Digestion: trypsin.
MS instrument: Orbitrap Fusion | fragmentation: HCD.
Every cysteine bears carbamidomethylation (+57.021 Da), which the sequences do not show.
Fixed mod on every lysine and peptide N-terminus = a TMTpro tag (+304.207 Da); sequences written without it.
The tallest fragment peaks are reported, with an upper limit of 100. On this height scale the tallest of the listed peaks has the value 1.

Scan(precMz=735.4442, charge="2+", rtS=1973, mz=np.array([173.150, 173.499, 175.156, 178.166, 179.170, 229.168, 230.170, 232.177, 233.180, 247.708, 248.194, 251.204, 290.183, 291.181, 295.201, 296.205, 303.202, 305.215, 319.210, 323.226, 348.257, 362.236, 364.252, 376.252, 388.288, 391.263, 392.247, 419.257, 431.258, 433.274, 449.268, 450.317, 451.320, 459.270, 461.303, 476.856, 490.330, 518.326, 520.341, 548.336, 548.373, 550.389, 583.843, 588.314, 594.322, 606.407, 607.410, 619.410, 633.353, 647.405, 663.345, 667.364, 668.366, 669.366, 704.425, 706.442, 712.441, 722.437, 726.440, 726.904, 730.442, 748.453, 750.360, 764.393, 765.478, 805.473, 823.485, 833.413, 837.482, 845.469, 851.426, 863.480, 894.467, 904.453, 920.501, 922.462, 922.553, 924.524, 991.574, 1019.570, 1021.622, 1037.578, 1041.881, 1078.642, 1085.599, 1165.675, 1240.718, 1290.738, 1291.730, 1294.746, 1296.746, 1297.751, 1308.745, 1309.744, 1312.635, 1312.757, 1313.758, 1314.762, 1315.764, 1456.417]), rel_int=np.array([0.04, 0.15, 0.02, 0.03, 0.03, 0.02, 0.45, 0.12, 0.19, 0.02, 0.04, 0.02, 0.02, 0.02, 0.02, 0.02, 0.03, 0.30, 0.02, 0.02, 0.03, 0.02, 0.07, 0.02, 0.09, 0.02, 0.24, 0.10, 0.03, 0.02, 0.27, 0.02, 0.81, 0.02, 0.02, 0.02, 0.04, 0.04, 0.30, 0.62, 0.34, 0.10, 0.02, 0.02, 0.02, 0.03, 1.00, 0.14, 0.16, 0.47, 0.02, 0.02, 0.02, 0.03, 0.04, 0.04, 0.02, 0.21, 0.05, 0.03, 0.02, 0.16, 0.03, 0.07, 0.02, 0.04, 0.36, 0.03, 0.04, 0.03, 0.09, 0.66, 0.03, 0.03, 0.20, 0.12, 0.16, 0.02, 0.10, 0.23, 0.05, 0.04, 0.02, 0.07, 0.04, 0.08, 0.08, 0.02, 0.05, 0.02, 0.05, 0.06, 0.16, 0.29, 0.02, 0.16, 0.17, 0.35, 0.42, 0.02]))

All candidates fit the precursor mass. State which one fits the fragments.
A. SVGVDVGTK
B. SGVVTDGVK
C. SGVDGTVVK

Option B. Number of matched b and y ions: 8 for A, 16 for B and 10 for C.

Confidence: firm, 99%
Marked peaks: tag ion 305.215, a1 364.252, b1 392.247, b2-H2O 431.258, b2 449.268, y1 451.320, a3 520.341, b3 548.336, y2 550.389, y3 607.410, a4 619.410, b4 647.405, y4-H2O 704.425, y4 722.437, precursor-H2O++ 726.440, b5-H2O 730.442, b5 748.453, y5-H2O 805.473, y5 823.485, b6-H2O 845.469, b6 863.480, b7 920.501, y6 922.553, a8 991.574, b8 1019.570, y7 1021.622, y8 1078.642